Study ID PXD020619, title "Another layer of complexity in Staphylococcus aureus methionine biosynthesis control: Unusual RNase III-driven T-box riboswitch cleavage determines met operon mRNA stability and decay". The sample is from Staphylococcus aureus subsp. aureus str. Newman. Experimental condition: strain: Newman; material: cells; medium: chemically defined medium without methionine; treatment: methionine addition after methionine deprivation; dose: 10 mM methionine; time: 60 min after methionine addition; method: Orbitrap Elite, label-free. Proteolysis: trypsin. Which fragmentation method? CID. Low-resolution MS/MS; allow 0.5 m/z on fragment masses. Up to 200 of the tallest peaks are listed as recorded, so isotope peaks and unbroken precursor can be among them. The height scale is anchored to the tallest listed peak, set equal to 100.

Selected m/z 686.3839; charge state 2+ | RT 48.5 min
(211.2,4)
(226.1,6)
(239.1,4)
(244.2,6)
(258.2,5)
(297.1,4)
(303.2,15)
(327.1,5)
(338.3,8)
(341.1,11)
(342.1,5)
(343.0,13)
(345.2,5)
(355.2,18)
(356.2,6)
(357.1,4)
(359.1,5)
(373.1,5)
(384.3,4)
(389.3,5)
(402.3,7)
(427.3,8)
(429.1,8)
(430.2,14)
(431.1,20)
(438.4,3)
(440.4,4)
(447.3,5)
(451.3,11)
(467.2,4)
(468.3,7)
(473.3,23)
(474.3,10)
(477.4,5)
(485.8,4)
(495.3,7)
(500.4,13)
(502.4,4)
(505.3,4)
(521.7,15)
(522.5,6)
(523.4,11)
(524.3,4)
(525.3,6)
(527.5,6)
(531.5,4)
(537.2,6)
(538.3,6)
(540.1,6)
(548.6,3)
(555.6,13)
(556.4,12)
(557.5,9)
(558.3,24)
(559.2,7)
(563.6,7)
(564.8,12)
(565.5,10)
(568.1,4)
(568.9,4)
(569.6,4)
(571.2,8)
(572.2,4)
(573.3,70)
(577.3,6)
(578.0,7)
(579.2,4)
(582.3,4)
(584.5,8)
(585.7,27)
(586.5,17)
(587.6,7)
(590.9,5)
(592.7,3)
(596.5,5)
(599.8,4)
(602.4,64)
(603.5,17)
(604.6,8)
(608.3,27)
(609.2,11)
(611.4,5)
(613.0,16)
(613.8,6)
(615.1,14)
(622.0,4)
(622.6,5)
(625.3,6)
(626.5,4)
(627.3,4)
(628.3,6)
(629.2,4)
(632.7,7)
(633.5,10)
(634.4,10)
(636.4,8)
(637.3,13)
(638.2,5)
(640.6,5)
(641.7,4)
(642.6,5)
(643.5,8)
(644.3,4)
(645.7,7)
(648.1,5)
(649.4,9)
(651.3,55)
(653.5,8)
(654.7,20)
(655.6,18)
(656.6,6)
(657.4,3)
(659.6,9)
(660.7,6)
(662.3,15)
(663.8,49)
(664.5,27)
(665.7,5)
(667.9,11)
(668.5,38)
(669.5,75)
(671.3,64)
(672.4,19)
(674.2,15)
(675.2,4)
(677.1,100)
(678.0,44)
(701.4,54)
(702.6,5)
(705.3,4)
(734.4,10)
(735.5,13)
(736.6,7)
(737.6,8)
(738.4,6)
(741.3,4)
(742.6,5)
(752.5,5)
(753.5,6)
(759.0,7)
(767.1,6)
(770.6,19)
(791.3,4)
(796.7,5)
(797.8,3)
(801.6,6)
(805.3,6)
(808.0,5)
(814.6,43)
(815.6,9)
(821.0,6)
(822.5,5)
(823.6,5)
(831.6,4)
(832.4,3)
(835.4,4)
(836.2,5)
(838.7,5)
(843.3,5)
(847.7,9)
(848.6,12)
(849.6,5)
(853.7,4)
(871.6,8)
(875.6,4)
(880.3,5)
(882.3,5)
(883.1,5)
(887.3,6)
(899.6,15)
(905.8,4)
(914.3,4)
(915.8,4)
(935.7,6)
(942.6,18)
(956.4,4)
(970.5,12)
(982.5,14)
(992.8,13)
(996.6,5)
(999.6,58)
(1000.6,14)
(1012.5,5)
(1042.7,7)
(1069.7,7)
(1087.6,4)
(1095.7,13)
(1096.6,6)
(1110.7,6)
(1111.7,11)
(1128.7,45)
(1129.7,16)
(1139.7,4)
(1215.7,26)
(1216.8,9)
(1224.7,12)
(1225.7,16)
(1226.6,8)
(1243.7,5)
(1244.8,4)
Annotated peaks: 303.2 [y2]; 473.3 [y4]; 602.4 [y5]; 701.4 [y6]; 814.6 [y7]; 942.6 [y8]; 999.6 [y9]; 500.4 [y9++]; 1128.7 [y10]; 564.8 [y10++]; 1215.7 [y11]; 608.3 [y11++]; 244.2 [b2]; 373.1 [b3]; 430.2 [b4]; 558.3 [b5]; 671.3 [b6]; 899.6 [b8]; 970.5 [b9]; 1225.7 [b11]; 384.3 [y3-H2O]; 226.1 [b2-H2O]; 355.2 [b3-H2O]; 345.2 [a3]; 677.1 [parent-H2O++]; 356.2 [b3-H2O isotope]; 474.3 [y4 isotope]; 559.2 [b5 isotope]; 603.5 [y5 isotope]; 672.4 [b6 isotope]; 702.6 [y6 isotope]; 815.6 [y7 isotope]; 1000.6 [y9 isotope]; 1129.7 [y10 isotope]; 1216.8 [y11 isotope]; 1226.6 [b11 isotope]
Peptide matches:
  (+57.02)-VSEGQLVEAVRK, 90%
Elemental formula: C58H102N18O20
Theoretical neutral mass: 1370.7518 Da
Precursor error: +1.1 ppm
From protein: S-adenosylmethionine synthase (metK, A6QHX0)
Organism: Staphylococcus aureus
Measured neutral mass: 1370.753 Da
Order not shown by the fragments: none